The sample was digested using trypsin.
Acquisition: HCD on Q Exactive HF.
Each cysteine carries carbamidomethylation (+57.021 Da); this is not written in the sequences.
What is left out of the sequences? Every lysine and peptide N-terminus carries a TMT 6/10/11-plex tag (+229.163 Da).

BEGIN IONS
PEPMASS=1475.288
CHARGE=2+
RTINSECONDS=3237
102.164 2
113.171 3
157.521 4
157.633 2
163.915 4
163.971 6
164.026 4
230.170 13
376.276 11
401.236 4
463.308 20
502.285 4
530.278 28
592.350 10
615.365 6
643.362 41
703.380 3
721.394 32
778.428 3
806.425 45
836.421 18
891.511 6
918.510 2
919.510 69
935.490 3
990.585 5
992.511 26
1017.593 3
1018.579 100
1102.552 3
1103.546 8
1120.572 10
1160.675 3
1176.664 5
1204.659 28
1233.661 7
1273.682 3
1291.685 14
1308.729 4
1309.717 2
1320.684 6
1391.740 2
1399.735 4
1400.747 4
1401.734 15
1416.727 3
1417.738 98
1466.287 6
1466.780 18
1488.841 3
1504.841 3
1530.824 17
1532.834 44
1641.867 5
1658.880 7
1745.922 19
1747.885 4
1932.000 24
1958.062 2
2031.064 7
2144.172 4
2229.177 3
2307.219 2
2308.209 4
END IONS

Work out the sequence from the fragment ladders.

For the precursor at m/z 1475.288 in charge state 2+, the neutral mass is 2948.561 Da.

y series (read from the C-terminus; start 19.018, water plus a proton):
y1 376.276: +357.258 = K(+229.16)
y2 463.308: +87.032 = S
y3 592.350: +129.042 = E
y4 721.394: +129.044 = E
y5 836.421: +115.027 = D
y6 935.490: +99.069 = V
y7 992.511: +57.021 = G
y8 1120.572: +128.061 = Q
y9 1233.661: +113.089 = L/I
y10 1320.684: +87.023 = S
y11 1417.738: +97.054 = P
y12 1530.824: +113.086 = L/I
y13 1658.880: +128.056 = Q
y14 1745.922: +87.042 = S
y15 1932.000: +186.078 = W
y16 2031.064: +99.064 = V
y18 2307.219: +276.155 = a gap (could be L/I + Y, in either order)
Gap between the last y ion and the whole peptide (MH+): 642.35 = residues not identified by this step

b ladder, starting at 1.007 for a proton, read from the N-terminus:
b2 401.236: +400.229 = a gap (could be G + N, after taking off the terminal +229.16, in either order)
b3 530.278: +129.042 = E
b4 643.362: +113.084 = L/I
b5 806.425: +163.063 = Y
b6 919.510: +113.085 = L/I
b7 1018.579: +99.069 = V
b8 1204.659: +186.080 = W
b9 1291.685: +87.026 = S
b11 1532.834: +241.149 = a gap (could be L/I + Q, in either order)
b? 1958.062: +425.228 = residues not identified by this step
b? 2229.177: +271.115 = a gap (could be D + R, in either order)

So far the sequence reads <400.229>ELYLVWSQLPSLQGVDEESK, with masses in place of the unread parts. L is written for L/I.

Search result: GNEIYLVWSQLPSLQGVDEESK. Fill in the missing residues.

The gap of 400.229 is [TMT6plex]-GN, calculated 400.227.
Total: 2948.554 Da calculated, 2948.561 Da from the precursor.

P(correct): 99%
Labelled peaks: 230.170: whole tag, 376.276: y1, 401.236: b2, 463.308: y2, 502.285: a3, 530.278: b3, 592.350: y3, 615.365: a4, 643.362: b4, 703.380: y4-H2O, 721.394: y4, 778.428: a5, 806.425: b5, 836.421: y5, 891.511: a6, 919.510: b6, 935.490: y6, 990.585: a7, 992.511: y7, 1018.579: b7, 1102.552: y8-H2O, 1103.546: y8-NH3, 1120.572: y8, 1176.664: a8, 1204.659: b8, 1233.661: y9, 1273.682: b9-H2O, 1291.685: b9, 1320.684: y10, 1399.735: y11-H2O, 1400.747: y11-H2O 13C, 1401.734: b10-H2O, 1417.738: y11, 1466.287: precursor-H2O²⁺, 1466.780: precursor-NH3²⁺, 1504.841: a11, 1530.824: y12, 1532.834: b11, 1641.867: y13-NH3, 1658.880: y13, 1745.922: y14, 1932.000: y15, 1958.062: b15, 2031.064: y16, 2229.177: b18, 2307.219: y18, 2308.209: y18 13C